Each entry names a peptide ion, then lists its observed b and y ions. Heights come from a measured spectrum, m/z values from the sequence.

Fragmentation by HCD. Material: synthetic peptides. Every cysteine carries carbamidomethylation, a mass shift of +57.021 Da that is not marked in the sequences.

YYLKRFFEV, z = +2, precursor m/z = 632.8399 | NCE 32
- 118.0863 | 6 y1+
- 247.1288 | 2 y2+
- 327.1339 | 40 b2+
- 413.2345 | 5 y6++
- 440.2180 | 2 b3+
- 469.7766 | 20 y7++
- 509.7791 | 4 b7++
- 551.3082 | 33 y8++
- 574.3004 | 12 b8++
- 697.3668 | 22 y5+
- 724.4141 | 6 b5+
- 825.4617 | 56 y6+
- 871.4825 | 5 b6+
- 938.5458 | 100 y7+
- 1018.5509 | 6 b7+
- 1101.6091 | 20 y8+
- 1147.5935 | 6 b8+

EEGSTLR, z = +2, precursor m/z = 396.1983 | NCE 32
- 175.1190 | 34 y1+
- 238.6450 | 3 y4++
- 259.0925 | 2 b2+
- 288.2030 | 25 y2+
- 389.2507 | 41 y3+
- 476.2827 | 19 y4+
- 533.3042 | 100 y5+
- 662.3468 | 11 y6+

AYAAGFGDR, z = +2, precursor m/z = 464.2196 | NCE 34
- 175.1190 | 24 y1+
- 235.1077 | 59 b2+
- 306.1448 | 21 b3+
- 347.1674 | 9 y3+
- 494.2358 | 9 y4+
- 551.2573 | 50 y5+
- 622.2944 | 57 y6+
- 693.3315 | 100 y7+
- 856.3948 | 3 y8+

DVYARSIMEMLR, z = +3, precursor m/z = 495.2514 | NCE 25
- 175.1190 | 1 y1+
- 215.1026 | 8 b2+
- 419.2435 | 2 y3+
- 518.2755 | 2 y8++
- 548.2861 | 5 y4+
- 553.7941 | 13 y9++
- 635.3257 | 100 y10++
- 679.3266 | 6 y5+
- 805.4203 | 2 b7+